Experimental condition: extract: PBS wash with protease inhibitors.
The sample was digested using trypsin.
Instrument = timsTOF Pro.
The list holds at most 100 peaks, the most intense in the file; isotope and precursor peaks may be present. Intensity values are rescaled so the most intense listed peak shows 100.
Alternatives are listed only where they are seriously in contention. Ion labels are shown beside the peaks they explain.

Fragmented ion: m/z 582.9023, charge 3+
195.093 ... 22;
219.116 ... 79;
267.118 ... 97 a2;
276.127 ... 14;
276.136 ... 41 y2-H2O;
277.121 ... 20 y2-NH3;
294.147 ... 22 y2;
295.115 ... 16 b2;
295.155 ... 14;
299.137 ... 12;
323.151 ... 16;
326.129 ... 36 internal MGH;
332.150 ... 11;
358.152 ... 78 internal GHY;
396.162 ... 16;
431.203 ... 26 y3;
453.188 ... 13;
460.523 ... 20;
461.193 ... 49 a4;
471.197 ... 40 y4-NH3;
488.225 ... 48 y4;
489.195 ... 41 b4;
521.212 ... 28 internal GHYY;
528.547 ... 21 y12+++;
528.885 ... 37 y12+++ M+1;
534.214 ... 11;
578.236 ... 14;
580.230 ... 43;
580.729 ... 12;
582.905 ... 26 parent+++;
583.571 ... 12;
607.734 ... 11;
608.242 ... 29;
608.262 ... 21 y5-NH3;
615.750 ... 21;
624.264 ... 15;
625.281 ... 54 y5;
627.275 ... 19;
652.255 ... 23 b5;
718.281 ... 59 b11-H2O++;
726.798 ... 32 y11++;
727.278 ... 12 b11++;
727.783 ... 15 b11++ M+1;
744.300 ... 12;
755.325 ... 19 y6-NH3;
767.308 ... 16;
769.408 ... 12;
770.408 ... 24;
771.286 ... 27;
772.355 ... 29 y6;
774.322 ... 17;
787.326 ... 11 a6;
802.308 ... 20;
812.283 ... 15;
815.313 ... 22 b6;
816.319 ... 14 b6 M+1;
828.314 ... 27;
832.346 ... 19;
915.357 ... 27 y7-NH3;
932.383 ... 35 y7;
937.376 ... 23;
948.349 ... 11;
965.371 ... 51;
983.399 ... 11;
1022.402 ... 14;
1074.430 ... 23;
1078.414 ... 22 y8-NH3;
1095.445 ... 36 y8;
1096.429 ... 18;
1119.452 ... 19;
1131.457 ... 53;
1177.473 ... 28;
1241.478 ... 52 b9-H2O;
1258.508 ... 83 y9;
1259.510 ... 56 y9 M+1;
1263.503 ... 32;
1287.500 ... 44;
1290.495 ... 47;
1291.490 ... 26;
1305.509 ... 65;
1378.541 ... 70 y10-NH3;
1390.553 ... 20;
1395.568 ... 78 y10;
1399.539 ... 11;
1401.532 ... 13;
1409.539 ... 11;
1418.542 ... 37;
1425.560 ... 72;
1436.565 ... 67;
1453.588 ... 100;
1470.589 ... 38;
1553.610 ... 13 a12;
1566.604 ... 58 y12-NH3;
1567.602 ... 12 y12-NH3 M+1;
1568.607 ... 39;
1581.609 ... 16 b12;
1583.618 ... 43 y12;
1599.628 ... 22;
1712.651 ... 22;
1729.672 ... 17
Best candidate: YMGHYYC[+57.0215]FHGHQF (confidence 99%)
Formula: C82H99N21O19S2
Calculated monoisotopic mass: 1745.6868 Da
Precursor mass error: -1.0 ppm
Cleavages seen: 12 of 12
Measured neutral mass: 1745.685 Da